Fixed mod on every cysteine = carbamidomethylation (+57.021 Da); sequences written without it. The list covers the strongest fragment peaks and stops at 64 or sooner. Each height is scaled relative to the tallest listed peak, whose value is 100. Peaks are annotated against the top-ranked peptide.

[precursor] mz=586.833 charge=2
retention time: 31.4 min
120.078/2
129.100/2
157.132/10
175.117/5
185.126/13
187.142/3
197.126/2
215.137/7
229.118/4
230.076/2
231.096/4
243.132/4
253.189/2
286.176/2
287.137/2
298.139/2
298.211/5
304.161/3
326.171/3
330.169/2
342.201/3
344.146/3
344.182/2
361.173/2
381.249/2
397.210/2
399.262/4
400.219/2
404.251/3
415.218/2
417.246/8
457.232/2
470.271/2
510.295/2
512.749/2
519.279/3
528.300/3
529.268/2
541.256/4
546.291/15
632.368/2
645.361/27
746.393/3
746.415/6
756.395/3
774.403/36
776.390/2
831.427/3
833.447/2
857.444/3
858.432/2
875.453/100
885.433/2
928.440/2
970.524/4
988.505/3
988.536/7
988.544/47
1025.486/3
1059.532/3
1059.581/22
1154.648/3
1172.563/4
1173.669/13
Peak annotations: y1 175.117; y2 304.161; y3 417.246; y4 546.291; y5 645.361; y6 774.403; y7 875.453; y8 988.536; y9 1059.581; b2 185.126; b3 298.211; b4 399.262; b5 528.300; y2-17 287.137; y3-17 400.219; y4-17 529.268; y6-18 756.395; y7-18 857.444; y7-17 858.432; y8-18 970.524; b4-18 381.249; b5-18 510.295; a2 157.132; int. EV 229.118; int. AIT 286.176; int. ITE-18 326.171; int. TEV 330.169; int. VEL 342.201; int. ITE 344.182; int. AITE 415.218
Putative IDs:
#1 LAITEVELER [99%]
Modified residues: none
Formula: C51H89N13O18
Theoretical neutral mass: 1171.6449 Da
Intensity explained: 66%
Bond coverage: 9 of 9
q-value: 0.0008
Precursor neutral mass: 1171.651 Da

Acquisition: Organism: Schistosoma haematobium. The peptides result from digestion with trypsin. Mass spectrometer used: TripleTOF 5600.